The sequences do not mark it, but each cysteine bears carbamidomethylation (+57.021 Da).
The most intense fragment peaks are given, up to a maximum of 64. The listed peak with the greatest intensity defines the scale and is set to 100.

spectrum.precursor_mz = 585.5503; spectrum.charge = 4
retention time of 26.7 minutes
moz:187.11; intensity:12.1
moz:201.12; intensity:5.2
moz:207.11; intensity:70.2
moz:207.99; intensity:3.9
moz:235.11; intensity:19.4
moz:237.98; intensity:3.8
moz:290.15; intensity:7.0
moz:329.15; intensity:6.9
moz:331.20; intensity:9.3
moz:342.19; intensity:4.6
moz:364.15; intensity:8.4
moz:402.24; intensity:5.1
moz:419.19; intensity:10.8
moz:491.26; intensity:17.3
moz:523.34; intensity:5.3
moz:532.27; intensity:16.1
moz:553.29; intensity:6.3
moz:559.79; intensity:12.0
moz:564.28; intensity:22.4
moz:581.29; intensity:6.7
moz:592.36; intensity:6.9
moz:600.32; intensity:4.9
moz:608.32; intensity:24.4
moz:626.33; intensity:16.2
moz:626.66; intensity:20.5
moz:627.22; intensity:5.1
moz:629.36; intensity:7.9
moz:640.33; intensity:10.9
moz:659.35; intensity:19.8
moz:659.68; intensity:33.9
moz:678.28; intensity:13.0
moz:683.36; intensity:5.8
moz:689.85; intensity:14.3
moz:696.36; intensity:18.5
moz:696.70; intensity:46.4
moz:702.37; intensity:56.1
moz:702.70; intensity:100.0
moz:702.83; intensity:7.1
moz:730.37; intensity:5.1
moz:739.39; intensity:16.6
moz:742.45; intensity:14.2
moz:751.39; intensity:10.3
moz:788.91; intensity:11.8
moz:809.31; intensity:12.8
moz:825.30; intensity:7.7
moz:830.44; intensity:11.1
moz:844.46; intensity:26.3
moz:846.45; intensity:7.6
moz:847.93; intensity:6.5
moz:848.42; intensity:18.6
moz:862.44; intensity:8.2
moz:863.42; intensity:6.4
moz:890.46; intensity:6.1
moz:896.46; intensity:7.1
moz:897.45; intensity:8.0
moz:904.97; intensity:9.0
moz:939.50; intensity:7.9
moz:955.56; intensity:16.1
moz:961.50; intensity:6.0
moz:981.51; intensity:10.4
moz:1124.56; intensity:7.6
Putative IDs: {"SFEVGDKVVYPHHGAAIIEDR": "99%"}
Explained intensity: 62%
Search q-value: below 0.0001
From protein: RNA polymerase-binding transcription factor CarD (carD, A0A0D8FXJ4)
Location: 2-22
Fragment matches: a2 (207.11); b2 (235.11); y2 (290.15); b3 (364.15); y3 (419.19); y9++ (491.26); y4 (532.27); y10++ (559.79); precursor-NH3++++ (581.29); y11++ (608.32); y17+++ (626.33); y17+++ M+1 (626.66); y18+++ (659.35); y18+++ M+1 (659.68); y12++ (689.85); y19+++ (702.37); y19+++ M+1 (702.70); y13-H2O++ (730.37); y13++ (739.39); y20+++ (751.39); y14++ (788.91); y8 (844.46); b16++ (847.93); b8 (862.44); b9 (961.50); y9 (981.51); b10 (1124.56)
Apparently also in the isolation window: DVGGVIQVAPSK, 2+, precursor 585.33. Ions: b4 (329.15); y3 (331.20); y4 (402.24); y6 (629.36); y7 (742.45); y10 (955.56)

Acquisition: Species sampled: Ferrimicrobium acidiphilum DSM 19497. Experimental condition: strain: DSM 19497; material: cells. enzyme=trypsin. Mass spectrometer: Orbitrap Fusion. Fragmentation method: HCD.